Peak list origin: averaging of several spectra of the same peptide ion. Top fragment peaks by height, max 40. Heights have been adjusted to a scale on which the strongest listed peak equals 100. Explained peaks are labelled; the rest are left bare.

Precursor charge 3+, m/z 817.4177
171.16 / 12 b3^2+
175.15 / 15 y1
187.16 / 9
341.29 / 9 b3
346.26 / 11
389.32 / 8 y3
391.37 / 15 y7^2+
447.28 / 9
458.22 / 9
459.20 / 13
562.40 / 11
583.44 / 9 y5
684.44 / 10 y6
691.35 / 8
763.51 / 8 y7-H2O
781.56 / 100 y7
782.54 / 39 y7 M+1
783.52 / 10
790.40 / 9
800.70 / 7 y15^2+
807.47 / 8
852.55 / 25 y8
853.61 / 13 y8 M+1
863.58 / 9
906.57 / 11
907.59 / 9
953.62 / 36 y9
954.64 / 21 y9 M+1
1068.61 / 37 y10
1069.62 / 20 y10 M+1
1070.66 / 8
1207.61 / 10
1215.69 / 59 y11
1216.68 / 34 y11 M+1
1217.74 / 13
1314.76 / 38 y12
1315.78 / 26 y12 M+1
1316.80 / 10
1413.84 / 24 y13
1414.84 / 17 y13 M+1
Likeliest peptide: LVQTMDYSVVVFDTAPTGHTLR (0.99)
PTMs: none
Formula: C109H172N28O34S
Theoretical neutral mass: 2449.2311 Da
Cleavages seen: 13 of 21

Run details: The sample originates from Zea mays. Which fragmentation method? HCD. Fragment m/z values are accurate only to about 0.5.